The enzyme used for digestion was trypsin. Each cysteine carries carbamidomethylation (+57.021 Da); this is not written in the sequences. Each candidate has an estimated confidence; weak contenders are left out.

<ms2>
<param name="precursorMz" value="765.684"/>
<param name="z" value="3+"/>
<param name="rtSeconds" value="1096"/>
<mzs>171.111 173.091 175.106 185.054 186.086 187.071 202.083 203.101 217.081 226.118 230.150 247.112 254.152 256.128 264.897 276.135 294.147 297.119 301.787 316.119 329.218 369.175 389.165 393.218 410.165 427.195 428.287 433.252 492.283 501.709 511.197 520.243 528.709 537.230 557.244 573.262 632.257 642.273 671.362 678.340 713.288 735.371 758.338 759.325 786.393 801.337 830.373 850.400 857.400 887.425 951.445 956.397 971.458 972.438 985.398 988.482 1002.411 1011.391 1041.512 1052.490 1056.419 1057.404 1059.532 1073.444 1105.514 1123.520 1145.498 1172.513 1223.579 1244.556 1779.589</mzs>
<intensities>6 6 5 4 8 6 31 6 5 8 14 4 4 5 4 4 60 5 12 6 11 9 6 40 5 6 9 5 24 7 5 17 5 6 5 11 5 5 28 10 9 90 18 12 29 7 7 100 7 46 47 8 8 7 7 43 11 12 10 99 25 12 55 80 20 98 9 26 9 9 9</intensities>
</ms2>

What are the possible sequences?
SNNKEGQEDAVATTDGGEVVM(+15.99)K, 0.99

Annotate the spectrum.
y8 = 850.400; y10 = 1052.490; y11 = 1123.520; y7 = 735.371; b10 = 1073.444; y2 = 294.147; y11-CH4SO = 1059.532; y9 = 951.445; y3 = 393.218; b2 = 202.083; y8-CH4SO = 786.393; b11 = 1172.513; b10-NH3 = 1056.419; y4 = 492.283; y11-H2O = 1105.514; b7 = 758.338; y2-CH4SO = 230.150; b9 = 1002.411; b5 = 573.262; y3-CH4SO = 329.218; y6 = 678.340; y4-CH4SO = 428.287; int GQ = 186.086; b9 2+ = 501.709; b9-NH3 = 985.398; b3 = 316.119; int AT = 173.091; int TT = 203.101; b10 2+ = 537.230; int AV = 171.111; b4-NH3 = 427.195; int ATTD = 389.165; int EG = 187.071; int TD = 217.081; b10-NH3 2+ = 528.709; int TT-CO = 175.106; y2-H2O = 276.135; int VM(+15.99) = 247.112; b2-NH3 = 185.054

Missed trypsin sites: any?
Cleavage did not occur after K4; the total is 1.

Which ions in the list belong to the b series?
b2, b3, b5, b7, b9, b10 and b11.